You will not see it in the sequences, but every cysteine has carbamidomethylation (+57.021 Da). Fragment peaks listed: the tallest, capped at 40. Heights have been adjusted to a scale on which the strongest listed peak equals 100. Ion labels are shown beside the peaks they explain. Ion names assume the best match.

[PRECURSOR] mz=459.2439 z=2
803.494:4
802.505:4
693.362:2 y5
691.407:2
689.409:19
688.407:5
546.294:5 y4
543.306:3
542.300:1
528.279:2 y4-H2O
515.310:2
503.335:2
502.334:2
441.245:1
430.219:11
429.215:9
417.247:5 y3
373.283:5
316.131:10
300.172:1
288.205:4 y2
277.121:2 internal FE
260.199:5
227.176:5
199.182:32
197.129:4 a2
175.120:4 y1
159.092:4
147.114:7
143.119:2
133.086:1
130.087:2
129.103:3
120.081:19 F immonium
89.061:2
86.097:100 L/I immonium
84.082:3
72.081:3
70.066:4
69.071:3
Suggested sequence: (-17.03)-QLFEELR 0.99
Calculated monoisotopic mass: 916.4654 Da; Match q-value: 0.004; Observed mass: 916.473 Da

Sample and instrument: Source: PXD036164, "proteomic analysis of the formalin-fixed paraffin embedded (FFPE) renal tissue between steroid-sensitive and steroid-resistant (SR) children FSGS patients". Sample source (organism): Homo sapiens. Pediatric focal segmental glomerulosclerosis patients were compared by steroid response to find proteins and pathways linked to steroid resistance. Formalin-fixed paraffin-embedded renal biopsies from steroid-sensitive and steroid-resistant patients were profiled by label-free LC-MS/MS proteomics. Conditions of this sample: material: kidney biopsy, formalin-fixed paraffin-embedded; clinical group: focal segmental glomerulosclerosis (children). The protease used was trypsin. Spectra were recorded on Q Exactive HF using HCD fragmentation.